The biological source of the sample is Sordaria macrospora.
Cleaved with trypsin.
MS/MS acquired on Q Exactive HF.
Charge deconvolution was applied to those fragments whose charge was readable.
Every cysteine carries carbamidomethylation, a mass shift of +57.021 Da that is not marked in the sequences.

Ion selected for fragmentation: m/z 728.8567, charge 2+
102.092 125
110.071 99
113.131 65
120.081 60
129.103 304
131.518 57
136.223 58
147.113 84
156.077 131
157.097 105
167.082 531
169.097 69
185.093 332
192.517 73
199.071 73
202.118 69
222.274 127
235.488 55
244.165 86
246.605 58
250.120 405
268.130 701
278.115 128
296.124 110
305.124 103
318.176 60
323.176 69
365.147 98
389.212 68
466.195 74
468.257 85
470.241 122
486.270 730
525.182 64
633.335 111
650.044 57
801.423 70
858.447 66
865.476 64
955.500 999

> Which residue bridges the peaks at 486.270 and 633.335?
That is a gap of 147.065, so it matches phenylalanine (F) (residue mass 147.068).

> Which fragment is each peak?
147.11 -> y(1) | 318.18 -> y(3) | 389.21 -> y(4) | 486.27 -> y(5) | 633.34 -> y(6) | 801.42 -> y(8) | 858.45 -> y(9) | 955.50 -> y(10) | 129.10 -> y(1)-H2O | 199.07 -> b(2)-H2O | 296.12 -> b(3)-H2O | 470.24 -> int(PGPAF) | 120.08 -> imm F

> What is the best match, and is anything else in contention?
ESPSTPGPAFPAGNK
How sure: 99%